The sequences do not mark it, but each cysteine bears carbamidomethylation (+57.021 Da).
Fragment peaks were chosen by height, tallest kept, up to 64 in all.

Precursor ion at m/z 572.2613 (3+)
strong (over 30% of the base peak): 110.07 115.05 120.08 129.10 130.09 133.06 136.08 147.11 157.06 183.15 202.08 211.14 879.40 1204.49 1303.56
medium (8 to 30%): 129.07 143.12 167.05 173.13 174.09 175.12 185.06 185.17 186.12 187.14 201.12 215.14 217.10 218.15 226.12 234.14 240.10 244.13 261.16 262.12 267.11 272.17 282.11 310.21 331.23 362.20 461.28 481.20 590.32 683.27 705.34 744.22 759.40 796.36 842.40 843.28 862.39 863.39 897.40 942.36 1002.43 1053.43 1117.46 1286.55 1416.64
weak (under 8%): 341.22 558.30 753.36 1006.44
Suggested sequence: SNPLVSDCHDEVTNK, probability 0.99
Modified residues: only the fixed ones | Backbone bonds with an ion: 13 of 14 | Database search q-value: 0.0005 | Measured neutral mass: 1713.762 Da
Annotated peaks:
  110.07 immonium H
  129.10 y1-H2O
  130.09 y1-NH3
  147.11 y1
  174.09 a2
  185.06 b2-NH3
  202.08 b2
  244.13 y2-NH3
  261.16 y2
  282.11 b3-NH3
  310.21 int. PLV
  362.20 y3
  461.28 y4
  590.32 y5
  705.34 y6
  842.40 y7
  1002.43 y8
  1117.46 y9
  1204.49 y10
  1303.56 y11
  1416.64 y12

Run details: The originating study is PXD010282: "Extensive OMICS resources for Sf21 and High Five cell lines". The study's record names Spodoptera frugiperda and Trichoplusia ni. Sample details: strain: Sf21; material: cells; extract: tryptic peptides, high pH reversed-phase prefractionated; method: MaxQuant Andromeda peak list, HCD FTMS. Proteolysis was carried out with trypsin. The peak lists were processed by MaxQuant, which moves fragments of known charge to their 1+ m/z.